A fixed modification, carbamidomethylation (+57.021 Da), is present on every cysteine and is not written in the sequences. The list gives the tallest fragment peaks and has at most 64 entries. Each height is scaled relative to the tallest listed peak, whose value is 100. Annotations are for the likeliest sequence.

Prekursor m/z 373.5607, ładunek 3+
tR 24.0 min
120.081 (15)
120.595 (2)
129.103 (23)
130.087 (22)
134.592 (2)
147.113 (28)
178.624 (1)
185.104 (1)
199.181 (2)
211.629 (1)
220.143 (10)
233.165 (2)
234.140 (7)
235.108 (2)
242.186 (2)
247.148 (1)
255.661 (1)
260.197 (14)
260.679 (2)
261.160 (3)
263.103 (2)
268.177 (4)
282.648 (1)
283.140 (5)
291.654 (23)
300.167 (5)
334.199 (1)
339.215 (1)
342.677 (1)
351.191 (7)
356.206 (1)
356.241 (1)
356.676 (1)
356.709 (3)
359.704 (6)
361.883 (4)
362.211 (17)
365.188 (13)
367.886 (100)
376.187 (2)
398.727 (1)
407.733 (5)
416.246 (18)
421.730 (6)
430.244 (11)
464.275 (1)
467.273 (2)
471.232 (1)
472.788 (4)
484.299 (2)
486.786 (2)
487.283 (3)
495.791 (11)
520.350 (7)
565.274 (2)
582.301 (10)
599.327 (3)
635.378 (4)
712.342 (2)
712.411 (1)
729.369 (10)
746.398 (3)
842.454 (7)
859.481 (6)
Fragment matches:
367.886,parent-NH3+++
147.113,y1
291.654,b5-NH3++
129.103,y1-H2O
130.087,y1-NH3
120.081,F immonium
260.197,y2
365.188,b6-NH3++
430.244,b7++
495.791,y8++
582.301,b5-NH3
729.369,b6-NH3
520.350,y4
234.140,b4-NH3++
842.454,b7-NH3
421.730,b7-NH3++
859.481,b7
300.167,b5++
635.378,y5
268.177,b2-NH3
746.398,b6
487.283,b8++ isotope
261.160,internal FL
599.327,b5
467.273,b4-NH3
376.187,internal DFL
486.786,b8++
242.186,y2-H2O
233.165,internal FL-CO
260.679,y4++
263.103,internal DF
235.108,internal DF-CO
484.299,b4
134.592,b2-NH3++
356.241,b3
178.624,b3++
356.206,internal RAQ
471.232,internal RAQD
339.215,b3-NH3
Plausible peptides:
* KRAQDFLLK (very high)
Modified residues: none; Elemental formula: C51H87N15O13; Monoisotopic mass: 1117.6608 Da; Precursor mass error: -0.5 ppm; Matched intensity: 79%; Bond coverage: 7 of 8; Precursor neutral mass: 1117.660 Da; Residues the ladder does not order: R2-A3

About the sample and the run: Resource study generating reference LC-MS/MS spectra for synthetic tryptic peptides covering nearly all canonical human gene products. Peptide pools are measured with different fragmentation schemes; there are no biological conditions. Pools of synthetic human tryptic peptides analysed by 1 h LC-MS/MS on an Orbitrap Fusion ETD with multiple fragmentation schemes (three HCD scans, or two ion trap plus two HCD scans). Recorded for this sample: run type: standard. Note that fragmentation was by HCD. Material: synthetic peptides.